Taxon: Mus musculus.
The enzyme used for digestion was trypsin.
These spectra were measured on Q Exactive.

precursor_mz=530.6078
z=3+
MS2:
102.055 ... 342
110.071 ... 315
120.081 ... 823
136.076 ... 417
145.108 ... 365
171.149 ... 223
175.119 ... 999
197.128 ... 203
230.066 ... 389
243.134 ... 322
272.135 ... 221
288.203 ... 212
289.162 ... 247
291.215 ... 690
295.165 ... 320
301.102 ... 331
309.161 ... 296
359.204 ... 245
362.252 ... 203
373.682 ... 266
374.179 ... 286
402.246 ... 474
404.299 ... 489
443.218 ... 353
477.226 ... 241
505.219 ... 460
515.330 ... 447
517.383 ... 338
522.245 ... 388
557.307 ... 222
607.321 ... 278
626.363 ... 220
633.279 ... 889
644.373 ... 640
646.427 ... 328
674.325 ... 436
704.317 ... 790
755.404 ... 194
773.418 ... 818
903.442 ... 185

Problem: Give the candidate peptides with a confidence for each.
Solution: [+144.1021]-DNMQALEELINR
How sure: confident, 99%
Alternatives: none in contention

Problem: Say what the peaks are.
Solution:
* 175.119 = y1
* 289.162 = y2
* 402.246 = y3
* 515.330 = y4
* 644.373 = y5
* 773.418 = y6
* 374.179 = b2
* 505.219 = b3
* 633.279 = b4
* 704.317 = b5
* 272.135 = y2-NH3
* 626.363 = y5-H2O
* 755.404 = y6-H2O
* 477.226 = a3
* 243.134 = int. LE
* 102.055 = immonium E
* 145.108 = cleaved tag

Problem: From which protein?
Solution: Cilia- and flagella-associated protein 54 (Cfap54, Q8C6S9), residues 2181 to 2192.

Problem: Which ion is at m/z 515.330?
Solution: Peak m/z 515.330 -> y4: the last 4 residues (LINR), charge 1+.

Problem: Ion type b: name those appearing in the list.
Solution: b2, b3, b4 and b5.

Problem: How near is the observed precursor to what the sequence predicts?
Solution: The calculated value is m/z 530.6073, and the resulting error is +0.9 ppm.